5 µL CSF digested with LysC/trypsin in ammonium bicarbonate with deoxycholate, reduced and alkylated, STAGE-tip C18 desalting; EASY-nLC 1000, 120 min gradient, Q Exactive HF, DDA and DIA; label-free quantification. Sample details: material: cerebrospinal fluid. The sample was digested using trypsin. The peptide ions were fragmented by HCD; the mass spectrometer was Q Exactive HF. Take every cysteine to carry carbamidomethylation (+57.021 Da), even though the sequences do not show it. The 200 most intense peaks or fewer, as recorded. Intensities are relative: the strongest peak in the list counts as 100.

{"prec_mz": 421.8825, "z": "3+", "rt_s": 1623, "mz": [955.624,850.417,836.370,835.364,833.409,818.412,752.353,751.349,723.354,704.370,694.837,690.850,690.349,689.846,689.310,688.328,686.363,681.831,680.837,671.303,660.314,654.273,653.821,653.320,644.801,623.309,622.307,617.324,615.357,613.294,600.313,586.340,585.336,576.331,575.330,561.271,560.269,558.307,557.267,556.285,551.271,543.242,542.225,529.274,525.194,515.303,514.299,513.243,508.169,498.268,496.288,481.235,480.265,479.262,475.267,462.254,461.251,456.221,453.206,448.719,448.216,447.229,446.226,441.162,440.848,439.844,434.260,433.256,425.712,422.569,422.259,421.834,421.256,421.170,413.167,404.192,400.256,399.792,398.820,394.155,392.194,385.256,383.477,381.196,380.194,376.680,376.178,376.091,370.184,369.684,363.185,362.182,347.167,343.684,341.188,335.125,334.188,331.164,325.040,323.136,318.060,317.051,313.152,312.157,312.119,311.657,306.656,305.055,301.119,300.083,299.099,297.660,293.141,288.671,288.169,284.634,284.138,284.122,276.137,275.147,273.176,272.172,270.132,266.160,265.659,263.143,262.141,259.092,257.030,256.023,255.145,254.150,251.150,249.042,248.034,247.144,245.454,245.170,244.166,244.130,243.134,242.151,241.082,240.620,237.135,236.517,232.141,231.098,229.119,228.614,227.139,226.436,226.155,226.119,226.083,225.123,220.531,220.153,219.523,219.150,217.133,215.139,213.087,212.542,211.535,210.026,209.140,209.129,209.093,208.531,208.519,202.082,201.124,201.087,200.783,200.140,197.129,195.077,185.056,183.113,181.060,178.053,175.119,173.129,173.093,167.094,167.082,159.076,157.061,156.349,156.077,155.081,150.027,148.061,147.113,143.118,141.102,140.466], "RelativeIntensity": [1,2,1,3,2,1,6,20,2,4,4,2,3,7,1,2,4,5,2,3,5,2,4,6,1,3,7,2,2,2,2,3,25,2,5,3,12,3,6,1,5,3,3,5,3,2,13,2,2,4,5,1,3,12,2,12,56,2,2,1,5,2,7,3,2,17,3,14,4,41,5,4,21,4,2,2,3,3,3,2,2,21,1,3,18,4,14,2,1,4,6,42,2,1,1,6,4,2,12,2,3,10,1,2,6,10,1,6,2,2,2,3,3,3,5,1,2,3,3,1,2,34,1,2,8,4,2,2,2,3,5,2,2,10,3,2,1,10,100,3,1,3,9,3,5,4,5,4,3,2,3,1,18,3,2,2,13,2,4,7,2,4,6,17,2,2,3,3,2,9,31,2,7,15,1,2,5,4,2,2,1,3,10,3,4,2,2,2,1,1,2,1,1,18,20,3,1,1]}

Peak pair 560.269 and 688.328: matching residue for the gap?
The distance between the peaks is 128.059, which fits the residue mass of glutamine (Q), 128.059.

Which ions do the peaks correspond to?
147.11	y1
244.17	y2
446.23	y4
560.27	y5
688.33	y6
243.13	b2
380.19	b3
479.26	b4
704.37	b6
818.41	b7
226.16	y2-18
227.14	y2-17
543.24	y5-17
671.30	y6-17
225.12	b2-18
362.18	b3-18
461.25	b4-18
558.31	b5-18
686.36	b6-18
343.68	b6-18^2
215.14	a2
334.19	HVP internal
542.23	PQNSD internal
245.17	y2 isotope
363.19	b3-18 isotope
381.20	b3 isotope
447.23	y4 isotope
462.25	b4-18 isotope
480.27	b4 isotope
561.27	y5 isotope

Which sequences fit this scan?
ELHVPQNSDPK
How sure: very strong, 99%
Competing matches: -

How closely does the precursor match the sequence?
The m/z should be 421.8824 in theory, so the error is +0.1 ppm.

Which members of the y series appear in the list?
y1, y2, y4, y5 and y6.

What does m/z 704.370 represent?
m/z 704.370 represents b6, namely the first 6 residues (ELHVPQ), charge 1+.

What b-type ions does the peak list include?
b2, b3, b4, b6 and b7.